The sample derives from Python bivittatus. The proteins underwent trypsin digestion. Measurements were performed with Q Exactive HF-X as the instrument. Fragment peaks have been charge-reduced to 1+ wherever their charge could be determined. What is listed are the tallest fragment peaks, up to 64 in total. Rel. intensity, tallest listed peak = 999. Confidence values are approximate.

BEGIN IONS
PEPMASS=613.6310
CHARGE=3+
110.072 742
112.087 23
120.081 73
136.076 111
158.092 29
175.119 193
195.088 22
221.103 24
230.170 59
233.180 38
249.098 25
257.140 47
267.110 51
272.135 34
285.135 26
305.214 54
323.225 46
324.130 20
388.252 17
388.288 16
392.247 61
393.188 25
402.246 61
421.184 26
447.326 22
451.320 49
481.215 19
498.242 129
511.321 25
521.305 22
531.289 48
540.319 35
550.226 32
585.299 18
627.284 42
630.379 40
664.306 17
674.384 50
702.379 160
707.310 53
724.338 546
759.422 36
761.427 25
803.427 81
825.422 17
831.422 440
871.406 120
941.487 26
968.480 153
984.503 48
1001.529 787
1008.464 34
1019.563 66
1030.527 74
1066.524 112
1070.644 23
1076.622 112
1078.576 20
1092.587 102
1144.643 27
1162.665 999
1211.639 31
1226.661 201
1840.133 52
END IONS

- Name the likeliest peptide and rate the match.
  {"[TMTpro]-SFYEHFPEGHER": "99%"}

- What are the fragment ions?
  110.072 = H immonium, 112.087 = R-NH3 immonium, 120.081 = F immonium, 136.076 = Y immonium, 158.092 = y1-NH3, 175.119 = y1, 195.088 = GH internal, 249.098 = EH-H2O internal, 257.140 = HF-CO internal, 267.110 = EH internal, 285.135 = HF internal, 305.214 = whole tag, 324.130 = EGH internal, 392.247 = b1, 421.184 = PEGH internal, 481.215 = y4-NH3, 498.242 = y4, 511.321 = a2, 521.305 = b2-H2O, 550.226 = PEGHE internal, 627.284 = y5, 674.384 = a3, 702.379 = b3, 707.310 = y6-NH3, 724.338 = y6, 803.427 = a4, 831.422 = b4, 871.406 = y7, 968.480 = b5, 1008.464 = y8

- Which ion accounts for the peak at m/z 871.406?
  m/z 871.406 is due to y7, that is, the last 7 residues (FPEGHER), charge 1+.